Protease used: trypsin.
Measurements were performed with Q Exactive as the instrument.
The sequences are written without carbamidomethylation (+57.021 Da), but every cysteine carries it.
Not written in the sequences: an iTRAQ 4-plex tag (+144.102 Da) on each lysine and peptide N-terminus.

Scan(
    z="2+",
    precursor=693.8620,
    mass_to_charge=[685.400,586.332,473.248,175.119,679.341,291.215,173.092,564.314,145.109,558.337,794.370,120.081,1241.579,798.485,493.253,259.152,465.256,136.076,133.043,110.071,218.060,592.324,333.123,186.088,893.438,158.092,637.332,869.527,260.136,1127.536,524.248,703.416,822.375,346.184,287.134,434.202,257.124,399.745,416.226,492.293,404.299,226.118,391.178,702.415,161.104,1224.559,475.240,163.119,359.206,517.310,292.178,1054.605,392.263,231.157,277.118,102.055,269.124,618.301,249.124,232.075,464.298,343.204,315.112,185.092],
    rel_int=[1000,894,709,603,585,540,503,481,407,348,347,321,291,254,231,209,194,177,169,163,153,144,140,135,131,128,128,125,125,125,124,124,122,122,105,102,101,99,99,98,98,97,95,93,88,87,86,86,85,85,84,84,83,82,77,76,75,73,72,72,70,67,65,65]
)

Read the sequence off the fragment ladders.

Precursor m/z 693.8620, charge 2+, neutral mass 1385.709 Da.

From the N-terminus, the b series, with one proton (1.007) as its origin:
b1 260.136: +259.129 = D with the terminal +144.10
b2 359.206: +99.070 = V
b3 416.226: +57.020 = G
b4 473.248: +57.022 = G
b5 586.332: +113.084 = L/I
b6 685.400: +99.068 = V
b7 798.485: +113.085 = L/I
b8 869.527: +71.042 = A
b10 1054.605: +185.078 = a gap that fits A + N, or G + Q (order open)
From the final b ion to the whole peptide (MH+ minus water): 314.10 = an unread stretch

Reading, N- to C-terminus: DVGGLVLA{185.078}{314.10} (unresolved stretches are given as masses). L = Leu or Ile.

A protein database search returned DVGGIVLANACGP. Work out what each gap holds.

NA weighs 185.080, for the gap of 185.078.
C[+57.0215]GP weighs 314.105, for the gap of 314.10.
Calculated mass 1385.709 Da; observed 1385.709 Da.

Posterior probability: 0.99
Peak identities:
173.092 y(2)
333.123 y(3)
260.136 b(1)
359.206 b(2)
416.226 b(3)
473.248 b(4)
586.332 b(5)
685.400 b(6)
798.485 b(7)
869.527 b(8)
1054.605 b(10)
315.112 y(3)-H2O
558.337 a(5)
257.124 internal-ANA
133.043 C(cam) immonium
145.109 whole tag